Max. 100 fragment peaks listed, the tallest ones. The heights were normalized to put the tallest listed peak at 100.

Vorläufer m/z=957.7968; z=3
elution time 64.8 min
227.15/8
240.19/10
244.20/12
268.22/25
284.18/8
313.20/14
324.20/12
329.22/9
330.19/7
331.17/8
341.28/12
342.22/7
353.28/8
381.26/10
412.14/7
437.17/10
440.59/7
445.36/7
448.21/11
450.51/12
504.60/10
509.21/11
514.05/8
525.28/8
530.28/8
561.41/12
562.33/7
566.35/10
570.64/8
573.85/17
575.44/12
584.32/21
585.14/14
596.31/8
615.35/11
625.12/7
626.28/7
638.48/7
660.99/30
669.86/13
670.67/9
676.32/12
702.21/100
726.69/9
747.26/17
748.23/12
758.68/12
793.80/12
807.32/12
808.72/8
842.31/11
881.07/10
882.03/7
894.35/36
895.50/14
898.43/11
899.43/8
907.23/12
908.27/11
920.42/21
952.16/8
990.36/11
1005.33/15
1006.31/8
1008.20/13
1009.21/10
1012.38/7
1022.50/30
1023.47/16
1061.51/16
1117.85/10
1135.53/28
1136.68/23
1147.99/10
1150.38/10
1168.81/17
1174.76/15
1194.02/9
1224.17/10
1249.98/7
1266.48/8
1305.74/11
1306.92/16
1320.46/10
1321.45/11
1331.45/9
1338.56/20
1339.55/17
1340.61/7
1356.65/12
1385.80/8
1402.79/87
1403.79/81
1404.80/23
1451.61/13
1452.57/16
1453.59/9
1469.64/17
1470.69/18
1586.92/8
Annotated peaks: y4 at 448.21, y5 +L at 561.41, y6 +D at 676.32, y7 +M at 807.32, y8 +S at 894.35, y9 +Q at 1022.50, y10 +L at 1135.53, y11 2+ +L at 625.12, y12 +G at 1305.74, y13 +P at 1402.79, y13 2+ at 702.21, y14 2+ +L at 758.68, b3 +EGH at 324.20, b4 +L at 437.17, b5 +F at 584.32, b6 +Y at 747.26, b7 +C[Carbamidomethyl] at 907.23, b11 at 1356.65, b12 +L at 1469.64, b23 2+ at 1306.92, y13-NH3 at 1385.80, b5-H2O at 566.35, b8-H2O at 990.36, b9-H2O at 1150.38, b11-H2O at 1338.56, prec-H2O 3+ at 952.16, y8 iso1 at 895.50, y9 iso1 at 1023.47, y10 iso1 at 1136.68, b11-H2O iso1 at 1339.55, y13 iso1 at 1403.79, b12 iso1 at 1470.69
Leading candidate: EGHLFYC[Carbamidomethyl]TC[Carbamidomethyl]STLPGLLQSMDLSTLK (near certain, 99%)
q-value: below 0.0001; Species: Homo sapiens; Order taken from the database: E1-H3, T8-T11, S22-T23, L24-K25

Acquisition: Organisms in this study: Homo sapiens and Human coronavirus OC43. The peptides come from proteins digested with trypsin. Fragmentation was carried out by HCD, with Orbitrap Fusion Lumos as the instrument. Fragment tolerance: 0.5 m/z.